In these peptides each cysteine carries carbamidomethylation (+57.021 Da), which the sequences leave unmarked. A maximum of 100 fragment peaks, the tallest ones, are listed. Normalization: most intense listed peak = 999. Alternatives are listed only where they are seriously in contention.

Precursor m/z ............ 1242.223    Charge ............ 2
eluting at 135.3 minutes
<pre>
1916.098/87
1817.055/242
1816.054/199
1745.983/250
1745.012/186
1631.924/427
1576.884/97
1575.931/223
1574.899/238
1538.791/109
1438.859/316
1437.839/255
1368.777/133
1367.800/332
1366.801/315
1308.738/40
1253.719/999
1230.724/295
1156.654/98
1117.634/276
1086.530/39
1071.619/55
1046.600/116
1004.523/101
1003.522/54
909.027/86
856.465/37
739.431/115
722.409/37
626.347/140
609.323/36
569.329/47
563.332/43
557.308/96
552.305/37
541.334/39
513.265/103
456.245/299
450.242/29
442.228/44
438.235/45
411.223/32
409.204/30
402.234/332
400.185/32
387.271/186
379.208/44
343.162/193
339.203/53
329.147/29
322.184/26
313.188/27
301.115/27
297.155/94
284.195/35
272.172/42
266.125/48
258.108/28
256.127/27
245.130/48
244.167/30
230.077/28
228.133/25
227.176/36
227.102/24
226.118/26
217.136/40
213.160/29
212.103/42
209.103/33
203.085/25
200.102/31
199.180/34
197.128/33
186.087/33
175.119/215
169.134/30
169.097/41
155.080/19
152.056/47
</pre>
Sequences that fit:
1. LINDLVALGHALPGLTAAQLDVIR, 0.99
Modifications: none
Chemical formula: C112H191N31O32
Explained intensity: 63%
Bonds covered: 12 of 23
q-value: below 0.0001
Species: Ruegeria pomeroyi
Neutral mass: 2482.431 Da
Residues whose order the peaks leave open: N3-D4, P13-D21, V22-I23
Ions assigned: 155.080 (internal PG) | 175.119 (y1) | 199.180 (a2) | 200.102 (internal AQ) | 209.103 (internal HA) | 213.160 (internal LV) | 227.176 (b2) | 228.133 (internal IN) | 230.077 (internal ND) | 266.125 (internal GHA) | 284.195 (internal LVA) | 313.188 (internal AQL) | 322.184 (internal HAL) | 339.203 (internal ALPG) | 343.162 (internal IND) | 379.208 (internal ALGH) | 387.271 (y3) | 438.235 (b4-H2O) | 442.228 (internal NDLV) | 456.245 (b4) | 541.334 (a5) | 552.305 (b5-NH3) | 569.329 (b5) | 722.409 (b7-NH3) | 739.431 (b7) | 1046.600 (b10) | 1117.634 (b11) | 1230.724 (b12) | 1253.719 (y12) | 1366.801 (y13) | 1367.800 (y13 13C) | 1437.839 (y14) | 1574.899 (y15) | 1631.924 (y16) | 1745.012 (y17) | 1816.054 (y18) | 1817.055 (y18 13C)

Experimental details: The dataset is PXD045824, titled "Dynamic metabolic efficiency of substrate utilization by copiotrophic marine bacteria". The study covers Alteromonas macleodii and Ruegeria pomeroyi DSS-3. Sample conditions: strain: DSS-3; material: cells; medium: glucose + acetate. Protease: trypsin. Mass spectrometer: Orbitrap Fusion.